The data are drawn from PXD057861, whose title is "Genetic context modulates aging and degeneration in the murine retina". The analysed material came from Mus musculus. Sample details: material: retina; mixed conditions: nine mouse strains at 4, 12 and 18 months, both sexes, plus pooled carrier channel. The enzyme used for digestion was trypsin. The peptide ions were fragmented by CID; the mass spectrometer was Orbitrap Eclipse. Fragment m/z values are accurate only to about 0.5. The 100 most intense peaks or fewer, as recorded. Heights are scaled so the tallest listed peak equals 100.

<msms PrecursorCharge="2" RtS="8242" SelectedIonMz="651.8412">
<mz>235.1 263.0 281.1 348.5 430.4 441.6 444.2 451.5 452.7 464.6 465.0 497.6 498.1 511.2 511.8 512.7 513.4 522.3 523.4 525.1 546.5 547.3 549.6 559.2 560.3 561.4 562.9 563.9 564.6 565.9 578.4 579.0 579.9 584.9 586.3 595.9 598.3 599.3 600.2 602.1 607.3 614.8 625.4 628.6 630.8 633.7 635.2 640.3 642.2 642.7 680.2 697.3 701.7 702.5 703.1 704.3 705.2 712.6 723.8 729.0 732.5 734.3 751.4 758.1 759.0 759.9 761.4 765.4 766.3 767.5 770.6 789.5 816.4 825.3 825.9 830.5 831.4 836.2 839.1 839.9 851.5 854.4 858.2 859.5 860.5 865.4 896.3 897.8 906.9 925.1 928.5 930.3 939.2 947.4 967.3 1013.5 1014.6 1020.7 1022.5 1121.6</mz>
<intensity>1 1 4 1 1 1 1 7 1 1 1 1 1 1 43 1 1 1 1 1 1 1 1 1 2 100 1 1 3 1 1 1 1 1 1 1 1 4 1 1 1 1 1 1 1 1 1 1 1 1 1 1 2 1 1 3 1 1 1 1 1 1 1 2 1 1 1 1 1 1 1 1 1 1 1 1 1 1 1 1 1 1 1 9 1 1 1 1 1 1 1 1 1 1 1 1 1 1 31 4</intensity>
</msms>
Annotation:
m/z 281.1: y2
m/z 599.3: b2
m/z 600.2: b2 isotope
m/z 704.3: y5
m/z 705.2: y5 isotope
m/z 859.5: b4
m/z 860.5: b4 isotope
m/z 1022.5: b5
m/z 1121.6: b6
Ranked matches: {"[+304.2071]-FFPYYVY": "99%"}
Formula: C63[13C]7H88N8[15N]2O14 | Mass error: +1.6 ppm | Intensity explained: 21% | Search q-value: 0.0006 | Source protein: Proteasome subunit beta type-1 (Psmb1, O09061) | Termini: one end was not made by the enzyme | Stretches of unproven order: F1-F2, P3-Y4